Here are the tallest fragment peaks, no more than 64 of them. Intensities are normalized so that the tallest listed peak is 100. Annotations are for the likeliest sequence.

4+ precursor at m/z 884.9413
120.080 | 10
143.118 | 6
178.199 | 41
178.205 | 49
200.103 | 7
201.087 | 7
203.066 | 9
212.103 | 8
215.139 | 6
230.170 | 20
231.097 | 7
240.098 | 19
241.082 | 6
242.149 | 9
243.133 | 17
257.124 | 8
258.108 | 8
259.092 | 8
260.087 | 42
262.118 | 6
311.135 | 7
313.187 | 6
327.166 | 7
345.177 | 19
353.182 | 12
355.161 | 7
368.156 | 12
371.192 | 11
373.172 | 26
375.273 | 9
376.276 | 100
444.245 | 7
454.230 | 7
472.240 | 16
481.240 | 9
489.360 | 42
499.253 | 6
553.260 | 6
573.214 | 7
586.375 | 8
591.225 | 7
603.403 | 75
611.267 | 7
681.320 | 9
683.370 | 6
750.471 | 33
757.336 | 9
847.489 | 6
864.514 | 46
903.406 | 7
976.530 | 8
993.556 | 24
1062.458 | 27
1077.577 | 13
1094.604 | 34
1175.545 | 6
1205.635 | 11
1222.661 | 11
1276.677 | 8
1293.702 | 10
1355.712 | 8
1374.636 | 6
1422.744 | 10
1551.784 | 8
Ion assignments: [(376.276, "y1"), (489.360, "y2"), (603.403, "y3"), (750.471, "y4"), (864.514, "y5"), (993.556, "y6"), (1094.604, "y7"), (1222.661, "y8"), (1293.702, "y9"), (1422.744, "y10"), (1551.784, "y11"), (203.066, "b2"), (260.087, "b3"), (373.172, "b4"), (472.240, "b5"), (1062.458, "b11"), (1175.545, "b12"), (1374.636, "b14"), (586.375, "y3-17"), (847.489, "y5-17"), (976.530, "y6-17"), (1077.577, "y7-17"), (1205.635, "y8-17"), (1276.677, "y9-17"), (355.161, "b4-18"), (454.230, "b5-18"), (757.336, "b8-18"), (345.177, "a4"), (444.245, "a5"), (200.103, "int QA"), (201.087, "int AE"), (215.139, "int EL-28"), (231.097, "int TE"), (240.098, "int EQ-18"), (241.082, "int EE-18"), (242.149, "int LQ"), (243.133, "int EL"), (257.124, "int QQ"), (258.108, "int EQ"), (259.092, "int EE"), (262.118, "int NF"), (313.187, "int LQA"), (353.182, "int ELQ-18"), (371.192, "int ELQ"), (499.253, "int LEQQ"), (120.080, "Imm-F"), (230.170, "whole tag")]
Candidate peptides:
1. SDGLVTDSSAELQALEQQLEEAQTENFNIK[+229.1629], very strong, 99%
Elemental formula: C147[13C]4H243N38[15N]O58 | Theoretical neutral mass: 3535.7369 Da | Mass error: -0.2 ppm | Explained intensity: 80% | Source protein: Early endosome antigen 1 (Eea1, Q8BL66) | Order taken from the database: S1-D2, T6-E11, Q13-A14, L15-L19

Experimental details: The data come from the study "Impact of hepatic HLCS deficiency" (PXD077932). The material is from Mus musculus. The protease used was trypsin. MS/MS on Orbitrap Fusion Lumos, fragmentation by HCD.